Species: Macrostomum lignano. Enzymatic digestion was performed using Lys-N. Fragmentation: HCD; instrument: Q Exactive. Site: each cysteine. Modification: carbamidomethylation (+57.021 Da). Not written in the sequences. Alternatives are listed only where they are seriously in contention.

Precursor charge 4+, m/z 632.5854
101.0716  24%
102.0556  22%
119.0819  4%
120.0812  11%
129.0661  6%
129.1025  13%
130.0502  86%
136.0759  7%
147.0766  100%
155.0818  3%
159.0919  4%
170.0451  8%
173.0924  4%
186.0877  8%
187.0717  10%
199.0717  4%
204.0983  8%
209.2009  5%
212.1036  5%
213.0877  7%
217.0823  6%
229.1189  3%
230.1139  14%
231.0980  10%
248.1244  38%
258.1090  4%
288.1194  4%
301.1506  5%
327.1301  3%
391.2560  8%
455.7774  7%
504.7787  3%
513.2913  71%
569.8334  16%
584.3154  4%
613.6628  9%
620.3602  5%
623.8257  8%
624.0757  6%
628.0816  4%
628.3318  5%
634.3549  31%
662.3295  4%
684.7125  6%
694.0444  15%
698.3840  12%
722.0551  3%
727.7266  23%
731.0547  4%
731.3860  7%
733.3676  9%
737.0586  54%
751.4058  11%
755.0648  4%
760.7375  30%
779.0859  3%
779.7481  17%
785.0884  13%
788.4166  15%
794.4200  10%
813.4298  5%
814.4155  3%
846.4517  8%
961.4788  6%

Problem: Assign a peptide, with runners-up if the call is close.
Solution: RIRLIEEDLEQTEGRLQEATQ
Conf.: firm

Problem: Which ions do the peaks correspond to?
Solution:
m/z 101.0716: Imm-Q
m/z 102.0556: Imm-E
m/z 129.0661: y1-H2O
m/z 130.0502: y1-NH3
m/z 147.0766: y1
m/z 155.0818: int. AT-H2O
m/z 173.0924: int. AT
m/z 187.0717: int. EG
m/z 229.1189: int. DL
m/z 230.1139: y2-H2O
m/z 231.0980: y2-NH3
m/z 248.1244: y2
m/z 258.1090: int. EQ
m/z 288.1194: int. TEG
m/z 301.1506: y3-H2O
m/z 391.2560: b6(2+)
m/z 455.7774: b7(2+)
m/z 504.7787: b8-NH3(2+)
m/z 513.2913: b8(2+)
m/z 569.8334: b9(2+)
m/z 613.6628: b15(3+)
m/z 628.0816: prec-H2O(4+)
m/z 628.3318: prec-NH3(4+)
m/z 634.3549: b10(2+)
m/z 694.0444: b17(3+)
m/z 698.3840: b11(2+)
m/z 737.0586: b18(3+)
m/z 760.7375: b19(3+)
m/z 794.4200: b20(3+)
m/z 813.4298: b13(2+)

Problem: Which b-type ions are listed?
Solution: b6, b7, b8, b9, b10, b11, b13, b15, b17, b18, b19 and b20.

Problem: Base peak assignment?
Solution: m/z 147.0766: y1, the last residue (Q), charge 1+.

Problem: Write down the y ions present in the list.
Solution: y1 and y2.